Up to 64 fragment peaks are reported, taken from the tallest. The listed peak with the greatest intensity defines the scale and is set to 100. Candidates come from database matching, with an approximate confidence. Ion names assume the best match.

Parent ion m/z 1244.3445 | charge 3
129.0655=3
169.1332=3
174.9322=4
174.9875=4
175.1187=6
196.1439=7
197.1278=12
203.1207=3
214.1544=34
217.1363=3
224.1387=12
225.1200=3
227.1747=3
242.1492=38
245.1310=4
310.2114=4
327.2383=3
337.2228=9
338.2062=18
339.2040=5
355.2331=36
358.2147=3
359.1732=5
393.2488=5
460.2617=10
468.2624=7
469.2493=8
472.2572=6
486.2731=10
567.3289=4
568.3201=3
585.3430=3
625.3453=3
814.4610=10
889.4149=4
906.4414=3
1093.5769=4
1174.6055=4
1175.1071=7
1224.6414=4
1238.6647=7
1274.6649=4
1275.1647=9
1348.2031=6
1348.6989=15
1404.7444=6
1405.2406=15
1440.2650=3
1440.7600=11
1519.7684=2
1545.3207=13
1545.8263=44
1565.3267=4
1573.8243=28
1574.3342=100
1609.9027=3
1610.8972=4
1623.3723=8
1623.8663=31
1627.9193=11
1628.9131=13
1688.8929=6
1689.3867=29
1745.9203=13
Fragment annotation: 175.1187: y1; 214.1544: a2; 217.1363: internal-IM-CO; 224.1387: b2-H2O; 225.1200: b2-NH3; 227.1747: internal-LI; 242.1492: b2; 245.1310: internal-IM; 327.2383: a3; 337.2228: b3-H2O; 338.2062: b3-NH3; 339.2040: internal-GPLA; 355.2331: b3; 358.2147: internal-LIM; 460.2617: y3; 468.2624: b4-H2O; 469.2493: b4-NH3; 486.2731: b4; 567.3289: b5-H2O; 568.3201: b5-NH3; 585.3430: b5; 814.4610: y14^2+; 889.4149: y7-NH3; 906.4414: y7; 1174.6055: y20^2+; 1175.1071: y20^2+ iso1; 1238.6647: precursor-NH3^3+; 1274.6649: y22^2+; 1275.1647: y22^2+ iso1; 1348.2031: y23^2+; 1348.6989: y23^2+ iso1; 1404.7444: y24^2+; 1405.2406: y24^2+ iso1; 1440.2650: y25^2+; 1545.3207: y27^2+; 1545.8263: y27^2+ iso1; 1565.3267: y28-NH3^2+; 1609.9027: y14-H2O; 1610.8972: y14-NH3; 1623.3723: y29^2+; 1627.9193: y14; 1628.9131: y14 iso1; 1688.8929: y30^2+
Proposed peptide: QLIMVGPLALFTVYAEIEDLPATILLPYADRER (prob. 90%)
Intensity explained: 60% | Cleavages seen: 14 of 32 | Residues the ladder does not order: Q1-L2, P7-L8, T12-V13, Y14-D19, L20-L26, P27-D30, R31-E32

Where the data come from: Sample conditions: organism: Metallosphaera javensis; material: whole cells; treatment: none (host monoculture). Digestion enzyme: trypsin. Fragmentation: HCD; instrument: Orbitrap Exploris 480.